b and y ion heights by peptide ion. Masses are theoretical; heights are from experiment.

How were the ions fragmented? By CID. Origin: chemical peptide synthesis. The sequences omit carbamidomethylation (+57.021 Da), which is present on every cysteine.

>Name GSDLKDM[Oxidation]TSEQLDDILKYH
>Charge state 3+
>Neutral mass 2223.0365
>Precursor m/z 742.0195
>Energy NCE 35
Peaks
(224.1212, 1) y3++
(251.1370, 1) b5++
(260.0877, 5) b3+
(280.6632, 1) y4++
(319.1401, 23) y2+
(337.2052, 7) y5++
(373.1718, 10) b4+
(382.1682, 1) b7++
(394.7187, 15) y6++
(432.6920, 1) b8++
(447.2350, 32) y3+
(452.2322, 12) y7++
(476.2080, 2) b9++
(501.2667, 6) b5+
(508.7742, 15) y8++
(540.7293, 7) b10++
(560.3191, 51) y4+
(572.8035, 19) y9++
(604.7586, 8) b11++
(616.2937, 12) b6+
(637.3248, 7) y10++
(661.3007, 21) b12++
(673.4032, 32) y5+
(680.8408, 12) y11++
(718.8141, 10) b13++
(731.3646, 10) y12++
(763.3291, 10) b7+
(776.3276, 17) b14++
(788.4301, 32) y6+
(804.8823, 13) y13++
(832.8696, 16) b15++
(862.3958, 82) y14++
(864.3768, 19) b8+
(889.4117, 13) b16++
(903.4570, 92) y7+
(926.4433, 59) y15++
(951.4088, 17) b9+
(953.4592, 16) b17++
(982.9854, 7) y16++
(1016.5411, 49) y8+
(1034.9908, 100) b18++
(1040.4988, 13) y17++
(1080.4514, 22) b10+
(1144.5997, 10) y9+
(1208.5100, 14) b11+
(1273.6423, 3) y10+
(1321.5940, 5) b12+
(1360.6743, 2) y11+
(1436.6210, 7) b13+
(1461.7220, 1) y12+
(1551.6479, 6) b14+
(1664.7319, 2) b15+
(1723.7843, 1) y14+
(1777.8160, 1) b16+

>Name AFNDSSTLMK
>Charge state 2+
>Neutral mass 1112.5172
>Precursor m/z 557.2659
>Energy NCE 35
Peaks
(219.1128, 18) b2+
(278.1533, 5) y2+
(290.1622, 1) y5++
(333.1557, 4) b3+
(391.1917, 4) y7++
(391.2374, 4) y3+
(448.1827, 22) b4+
(448.2131, 22) y8++
(492.2850, 5) y4+
(521.7473, 13) y9++
(535.2147, 7) b5+
(579.3171, 10) y5+
(622.2467, 2) b6+
(666.3491, 17) y6+
(723.2944, 1) b7+
(781.3760, 23) y7+
(836.3785, 4) b8+
(895.4189, 100) y8+
(967.4189, 9) b9+
(1042.4874, 1) y9+

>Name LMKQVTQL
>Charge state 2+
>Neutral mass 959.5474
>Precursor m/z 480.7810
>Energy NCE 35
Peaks
(245.1318, 24) b2+
(251.1463, 1) b4++
(260.1605, 16) y2+
(300.6805, 1) b5++
(351.2044, 4) b6++
(358.7187, 2) y6++
(361.2082, 38) y3+
(373.2268, 5) b3+
(415.2336, 77) b7++
(424.2390, 7) y7++
(460.2766, 4) y4+
(501.2854, 6) b4+
(588.3351, 12) y5+
(600.3538, 49) b5+
(701.4014, 37) b6+
(716.4301, 100) y6+
(829.4600, 14) b7+
(847.4706, 10) y7+

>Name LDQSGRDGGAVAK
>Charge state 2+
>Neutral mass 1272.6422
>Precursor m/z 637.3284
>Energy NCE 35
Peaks
(218.1499, 16) y2+
(317.2183, 3) y3+
(329.1694, 2) b6++
(357.1768, 3) b3+
(386.6828, 8) b7++
(387.2169, 8) y8++
(388.2554, 1) y4+
(443.7043, 1) b9++
(444.2089, 3) b4+
(445.2769, 3) y5+
(459.2436, 2) y10++
(479.2229, 2) b10++
(502.2984, 100) y6+
(523.2729, 65) y11++
(528.7571, 10) b11++
(564.2756, 7) b12++
(580.7864, 11) y12++
(617.3253, 22) y7+
(657.3315, 14) b6+
(772.3584, 66) b7+
(773.4265, 30) y8+
(829.3799, 1) b8+
(830.4479, 9) y9+
(886.4013, 3) b9+
(917.4799, 11) y10+
(957.4385, 8) b10+
(1056.5068, 31) b11+
(1127.5439, 28) b12+

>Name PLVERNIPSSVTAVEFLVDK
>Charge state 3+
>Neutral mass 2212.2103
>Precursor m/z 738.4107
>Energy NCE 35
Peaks
(211.1441, 2) b2+
(262.1397, 8) y2+
(298.1818, 1) b5++
(310.2125, 3) b3+
(311.1840, 1) y5++
(355.2032, 4) b6++
(361.2082, 12) y3+
(375.7053, 1) y6++
(411.7452, 20) b7++
(425.2395, 1) y7++
(439.2551, 3) b4+
(460.2716, 9) b8++
(460.7580, 3) y8++
(474.2922, 14) y4+
(503.7876, 9) b9++
(511.2819, 8) y9++
(547.3036, 27) b10++
(560.8160, 3) y10++
(595.3562, 4) b5+
(596.8379, 26) b11++
(604.3321, 1) y11++
(621.3607, 25) y5+
(647.3617, 46) b12++
(647.8481, 46) y12++
(682.8802, 42) b13++
(696.3745, 33) y13++
(709.3992, 9) b6+
(732.4145, 5) b14++
(750.4033, 39) y6+
(796.9358, 33) b15++
(822.4832, 69) b7+
(849.4716, 74) y7+
(870.4700, 17) b16++
(887.9885, 1) y16++
(919.5359, 4) b8+
(920.5088, 61) y8+
(927.0120, 26) b17++
(952.5098, 14) y17++
(976.5462, 23) b18++
(1002.0440, 53) y18++
(1006.5680, 6) b9+
(1021.5565, 100) y9+
(1034.0597, 13) b19++
(1058.5861, 8) y19++
(1093.6000, 7) b10+
(1120.6249, 9) y10+
(1192.6685, 13) b11+
(1207.6569, 5) y11+
(1293.7162, 1) b12+
(1294.6890, 5) y12+
(1364.7533, 1) b13+
(1391.7417, 13) y13+
(1463.8217, 1) b14+
(1592.8643, 1) b15+

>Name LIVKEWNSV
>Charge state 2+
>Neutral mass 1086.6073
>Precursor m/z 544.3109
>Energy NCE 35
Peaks
(205.1183, 8) y2+
(227.1754, 38) b2+
(292.1943, 1) b5++
(319.1612, 6) y3+
(326.2438, 10) b3+
(385.2340, 1) b6++
(431.2269, 4) y7++
(442.2554, 4) b7++
(454.3388, 6) b4+
(485.7715, 38) b8++
(487.7689, 3) y8++
(505.2405, 6) y4+
(583.3813, 5) b5+
(634.2831, 7) y5+
(762.3781, 19) y6+
(769.4607, 18) b6+
(861.4465, 100) y7+
(883.5036, 19) b7+
(970.5356, 8) b8+
(974.5306, 1) y8+

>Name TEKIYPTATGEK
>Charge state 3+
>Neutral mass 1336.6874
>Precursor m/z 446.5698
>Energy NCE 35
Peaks
(147.1128, 5) y1+
(167.0921, 1) y3++
(217.6159, 3) y4++
(231.0975, 23) b2+
(253.1345, 4) y5++
(276.1554, 1) y2+
(303.6583, 3) y6++
(318.1736, 26) b5++
(333.1768, 15) y3+
(352.1847, 100) y7++
(359.1925, 4) b3+
(366.7000, 20) b6++
(417.2238, 66) b7++
(433.7163, 6) y8++
(452.7424, 5) b8++
(472.2766, 9) b4+
(490.2584, 1) y9++
(503.2662, 14) b9++
(505.2617, 49) y5+
(531.7769, 3) b10++
(554.3058, 34) y10++
(596.2982, 13) b11++
(606.3093, 26) y6+
(618.8271, 8) y11++
(635.3399, 59) b5+
(703.3621, 22) y7+
(732.3926, 1) b6+
(833.4404, 4) b7+
(904.4775, 2) b8+
(979.5095, 1) y9+

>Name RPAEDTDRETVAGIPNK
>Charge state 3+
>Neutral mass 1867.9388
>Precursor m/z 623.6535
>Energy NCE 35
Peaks
(236.1499, 1) y4++
(254.1611, 4) b2+
(261.1557, 2) y2+
(285.1375, 1) b5++
(300.1792, 1) y6++
(325.1983, 1) b3+
(358.2085, 19) y3+
(393.1748, 1) b7++
(400.2372, 1) y8++
(454.2408, 2) b4+
(464.7585, 1) y9++
(471.2254, 3) b8++
(471.2926, 3) y4+
(528.3140, 2) y5+
(535.7467, 2) b9++
(542.8091, 8) y10++
(569.2678, 16) b5+
(586.2706, 4) b10++
(599.3511, 3) y6+
(600.3226, 4) y11++
(635.8047, 2) b11++
(650.8464, 22) y12++
(670.3155, 1) b6+
(671.3233, 4) b12++
(698.4196, 1) y7+
(699.8340, 35) b13++
(708.3599, 2) y13++
(756.3761, 100) b14++
(785.3424, 9) b7+
(799.4672, 1) y8+
(804.9025, 2) b15++
(808.3997, 3) y15++
(856.9261, 8) y16++
(861.9239, 22) b16++
(928.5098, 1) y9+
(941.4435, 1) b8+
(1070.4861, 1) b9+
(1084.6110, 1) y10+
(1270.6022, 1) b11+
(1398.6608, 1) b13+

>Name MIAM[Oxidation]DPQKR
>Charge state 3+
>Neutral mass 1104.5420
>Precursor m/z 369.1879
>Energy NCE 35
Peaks
(152.1106, 1) y2++
(175.1190, 1) y1+
(245.1318, 8) b2+
(264.6663, 7) y4++
(303.2139, 1) y2+
(316.1689, 1) b3+
(322.1797, 1) y5++
(395.6974, 1) y6++
(431.2160, 100) y7++
(431.2725, 100) y3+
(463.2043, 1) b4+
(487.7580, 39) y8++
(528.3253, 1) y4+
(578.2313, 1) b5+
(643.3522, 1) y5+
(675.2841, 1) b6+
(803.3427, 1) b7+

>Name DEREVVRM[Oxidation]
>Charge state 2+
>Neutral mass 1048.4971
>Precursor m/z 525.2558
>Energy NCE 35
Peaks
(166.0532, 1) y1+
(245.0768, 1) b2+
(260.6492, 1) y4++
(265.6139, 1) b4++
(315.1481, 1) b5++
(322.1544, 1) y2+
(364.6823, 1) b6++
(401.1779, 1) b3+
(403.2211, 14) y6++
(421.2228, 2) y3+
(442.7329, 10) b7++
(467.7424, 100) y7++
(520.2912, 1) y4+
(530.2205, 1) b4+
(629.2889, 2) b5+
(649.3338, 2) y5+
(728.3574, 3) b6+
(884.4584, 1) b7+